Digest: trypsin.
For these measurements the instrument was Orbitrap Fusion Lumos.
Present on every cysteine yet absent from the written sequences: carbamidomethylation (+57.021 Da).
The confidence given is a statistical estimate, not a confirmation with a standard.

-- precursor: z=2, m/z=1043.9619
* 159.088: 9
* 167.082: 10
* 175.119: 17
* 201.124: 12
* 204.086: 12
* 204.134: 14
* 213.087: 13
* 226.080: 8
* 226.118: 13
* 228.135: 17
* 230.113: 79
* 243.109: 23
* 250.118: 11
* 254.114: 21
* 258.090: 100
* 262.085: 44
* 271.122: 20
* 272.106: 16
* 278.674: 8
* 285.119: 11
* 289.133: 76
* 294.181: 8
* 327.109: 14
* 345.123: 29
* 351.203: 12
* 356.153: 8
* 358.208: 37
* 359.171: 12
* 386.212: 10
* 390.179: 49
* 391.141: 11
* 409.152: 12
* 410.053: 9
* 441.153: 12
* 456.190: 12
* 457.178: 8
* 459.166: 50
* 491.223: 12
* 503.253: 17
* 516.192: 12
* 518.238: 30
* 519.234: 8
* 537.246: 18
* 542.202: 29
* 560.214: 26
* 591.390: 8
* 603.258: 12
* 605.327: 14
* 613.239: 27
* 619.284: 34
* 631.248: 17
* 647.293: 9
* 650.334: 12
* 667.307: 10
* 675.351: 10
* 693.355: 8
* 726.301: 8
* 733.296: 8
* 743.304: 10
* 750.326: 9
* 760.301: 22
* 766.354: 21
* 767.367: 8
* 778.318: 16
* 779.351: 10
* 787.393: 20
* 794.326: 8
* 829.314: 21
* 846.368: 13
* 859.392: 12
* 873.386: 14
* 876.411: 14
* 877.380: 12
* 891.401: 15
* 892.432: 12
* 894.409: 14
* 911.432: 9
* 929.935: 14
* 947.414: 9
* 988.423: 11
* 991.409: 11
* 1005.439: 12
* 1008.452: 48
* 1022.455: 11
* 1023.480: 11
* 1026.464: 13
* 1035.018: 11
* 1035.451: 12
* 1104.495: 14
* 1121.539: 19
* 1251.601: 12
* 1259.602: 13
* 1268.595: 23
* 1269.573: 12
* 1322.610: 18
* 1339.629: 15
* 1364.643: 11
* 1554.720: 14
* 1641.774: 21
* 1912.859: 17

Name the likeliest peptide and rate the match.
1) GMPCSNTAFLNQFTCKPN (99%)

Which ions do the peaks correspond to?
230.113 = y2; 358.208 = y3; 518.238 = y4; 619.284 = y5; 766.354 = y6; 894.409 = y7; 1008.452 = y8; 1121.539 = y9; 1268.595 = y10; 1339.629 = y11; 1554.720 = y13; 1641.774 = y14; 213.087 = y2-NH3; 876.411 = y7-H2O; 877.380 = y7-NH3; 1104.495 = y9-NH3; 1322.610 = y11-NH3; 1035.451 = prec-NH3²⁺; 327.109 = internal PCS-H2O; 345.123 = internal PCS; 390.179 = internal NQF; 391.141 = internal FTC-H2O; 409.152 = internal FTC; 459.166 = internal PCSN; 491.223 = internal NQFT; 537.246 = internal FTCK; 560.214 = internal PCSNT; 631.248 = internal PCSNTA

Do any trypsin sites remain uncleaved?
Zero.

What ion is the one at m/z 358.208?
The signal at m/z 358.208 corresponds to y3, namely the last 3 residues (KPN), charge 1+.

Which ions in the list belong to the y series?
y2, y3, y4, y5, y6, y7, y8, y9, y10, y11, y13 and y14.